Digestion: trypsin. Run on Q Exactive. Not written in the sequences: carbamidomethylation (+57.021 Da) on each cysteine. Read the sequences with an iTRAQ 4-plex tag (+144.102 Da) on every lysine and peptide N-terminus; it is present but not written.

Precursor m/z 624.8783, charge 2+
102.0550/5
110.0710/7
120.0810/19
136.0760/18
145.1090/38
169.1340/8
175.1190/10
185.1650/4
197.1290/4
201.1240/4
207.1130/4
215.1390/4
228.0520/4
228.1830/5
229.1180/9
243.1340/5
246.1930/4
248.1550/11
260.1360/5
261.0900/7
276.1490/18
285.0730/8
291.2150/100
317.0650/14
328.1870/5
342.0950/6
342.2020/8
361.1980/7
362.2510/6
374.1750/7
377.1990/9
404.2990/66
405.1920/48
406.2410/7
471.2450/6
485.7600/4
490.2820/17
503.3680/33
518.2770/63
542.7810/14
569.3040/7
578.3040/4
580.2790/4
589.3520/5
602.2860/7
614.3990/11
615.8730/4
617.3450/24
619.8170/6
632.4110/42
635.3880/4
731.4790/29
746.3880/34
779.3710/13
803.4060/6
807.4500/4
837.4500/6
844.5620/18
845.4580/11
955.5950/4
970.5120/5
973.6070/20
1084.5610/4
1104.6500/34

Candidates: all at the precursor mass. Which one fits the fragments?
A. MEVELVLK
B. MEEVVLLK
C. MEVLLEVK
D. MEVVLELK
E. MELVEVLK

Select E (MELVEVLK).

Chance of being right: 99%
Identified fragments: 291.2150 [y1]; 404.2990 [y2]; 518.2770 [b3]; 405.1920 [b2]; 632.4110 [y4]; 145.1090 [intact tag]; 746.3880 [b5]; 503.3680 [y3]; 731.4790 [y5]; 617.3450 [b4]; 973.6070 [y7]; 844.5620 [y6]; 276.1490 [b1]; 490.2820 [a3]; 614.3990 [y4-H2O]; 248.1550 [a1]; 845.4580 [b6]; 377.1990 [a2]; 229.1180 [internal VE]; 342.2020 [internal ELV]; 471.2450 [internal ELVE]; 589.3520 [a4]; 102.0550 [Imm-E]; 243.1340 [internal EL]; 328.1870 [internal VEV]; 955.5950 [y7-H2O]; 201.1240 [internal VE-CO]; 215.1390 [internal EL-CO]; 615.8730 [precursor-H2O 2+]